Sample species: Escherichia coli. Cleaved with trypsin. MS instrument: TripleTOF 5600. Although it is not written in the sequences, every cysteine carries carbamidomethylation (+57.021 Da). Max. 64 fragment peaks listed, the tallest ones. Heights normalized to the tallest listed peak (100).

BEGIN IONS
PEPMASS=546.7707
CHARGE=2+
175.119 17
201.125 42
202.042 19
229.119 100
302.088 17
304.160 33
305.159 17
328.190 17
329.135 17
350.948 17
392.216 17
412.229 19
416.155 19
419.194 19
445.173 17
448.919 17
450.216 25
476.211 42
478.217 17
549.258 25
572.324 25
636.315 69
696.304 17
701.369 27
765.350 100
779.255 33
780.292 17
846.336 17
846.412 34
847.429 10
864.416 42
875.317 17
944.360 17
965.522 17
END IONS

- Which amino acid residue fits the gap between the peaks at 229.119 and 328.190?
  Spacing 99.071 -> valine (V), residue mass 99.068.

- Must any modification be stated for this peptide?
  Yes, oxidation on M7.

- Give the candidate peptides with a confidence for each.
  DLVESVM[Oxidation]QR
Confidence in the match: almost certain

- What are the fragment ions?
  y1 175.12
a2 201.13
b2 229.12
b3 328.19
y3 450.22
y5 636.32
y6 765.35
y7-H2O 846.41
y7 864.42

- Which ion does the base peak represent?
  m/z 229.119 is due to b2, that is, the first 2 residues (DL), charge 1+.

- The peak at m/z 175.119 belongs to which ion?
  m/z 175.119 is identified as y1, representing the last residue (R), charge 1+.

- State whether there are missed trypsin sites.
  No missed cleavages.

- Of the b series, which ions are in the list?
  b2 and b3.